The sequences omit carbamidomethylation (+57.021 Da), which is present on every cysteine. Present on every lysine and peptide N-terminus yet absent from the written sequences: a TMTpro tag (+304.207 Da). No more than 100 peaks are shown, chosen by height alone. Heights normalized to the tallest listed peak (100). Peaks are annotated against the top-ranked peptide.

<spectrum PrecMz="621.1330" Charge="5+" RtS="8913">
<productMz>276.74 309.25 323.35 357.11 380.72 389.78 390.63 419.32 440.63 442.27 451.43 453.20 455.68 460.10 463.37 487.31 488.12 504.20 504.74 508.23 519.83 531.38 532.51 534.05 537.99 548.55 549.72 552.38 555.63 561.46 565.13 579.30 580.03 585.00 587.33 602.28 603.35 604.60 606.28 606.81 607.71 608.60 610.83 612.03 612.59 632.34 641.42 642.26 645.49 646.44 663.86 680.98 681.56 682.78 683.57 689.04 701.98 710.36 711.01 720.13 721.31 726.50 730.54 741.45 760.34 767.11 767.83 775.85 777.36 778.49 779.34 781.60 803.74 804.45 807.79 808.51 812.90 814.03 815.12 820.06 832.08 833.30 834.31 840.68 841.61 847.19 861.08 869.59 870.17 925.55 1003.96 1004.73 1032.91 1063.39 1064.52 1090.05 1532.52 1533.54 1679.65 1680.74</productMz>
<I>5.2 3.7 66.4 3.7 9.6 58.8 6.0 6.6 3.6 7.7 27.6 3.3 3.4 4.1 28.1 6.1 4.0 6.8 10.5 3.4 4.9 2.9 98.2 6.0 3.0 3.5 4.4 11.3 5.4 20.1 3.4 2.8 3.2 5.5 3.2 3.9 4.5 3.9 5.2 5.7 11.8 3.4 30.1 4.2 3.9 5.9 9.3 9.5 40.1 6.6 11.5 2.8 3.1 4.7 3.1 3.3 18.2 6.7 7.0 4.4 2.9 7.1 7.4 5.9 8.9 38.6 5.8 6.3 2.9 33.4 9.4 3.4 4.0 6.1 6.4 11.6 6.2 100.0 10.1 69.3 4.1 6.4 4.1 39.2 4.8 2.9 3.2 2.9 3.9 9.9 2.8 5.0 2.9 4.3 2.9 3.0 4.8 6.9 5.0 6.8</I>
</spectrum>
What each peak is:
y(1)	451.43
y(2)	552.38
y(2)(2+)	276.74
y(3)	681.56
y(4)	778.49
y(4)(2+)	389.78
y(5)	925.55
y(5)(2+)	463.37
y(6)(2+)	519.83
y(8)(2+)	641.42
y(12)(2+)	869.59
b(1)	419.32
b(2)	532.51
b(3)	645.49
b(3)(2+)	323.35
b(6)	1004.73
b(3) 13C	646.44
y(4) 13C	779.34
Shortlist:
1. NIIPFDQMTIDDLNEIFPETK (prob. 0.99)
Elemental formula: C128[13C]14H223N27[15N]4O43S | Calculated mass: 3100.6288 Da | Error: -0.1 ppm | Explained intensity: 38% | Protein: ATP synthase peripheral stalk subunit d, mitochondrial (Atp5pd, Q9DCX2) | Position in protein: 124-144

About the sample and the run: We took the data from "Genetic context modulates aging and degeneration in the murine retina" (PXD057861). Sample source (organism): Mus musculus. Conditions of this sample: material: retina; mixed conditions: nine mouse strains at 4, 12 and 18 months, both sexes, plus pooled carrier channel. The digest was prepared with trypsin. For these measurements the instrument was Orbitrap Eclipse and fragmentation was done by CID. Fragments were measured at unit resolution, so match them within 0.5 m/z.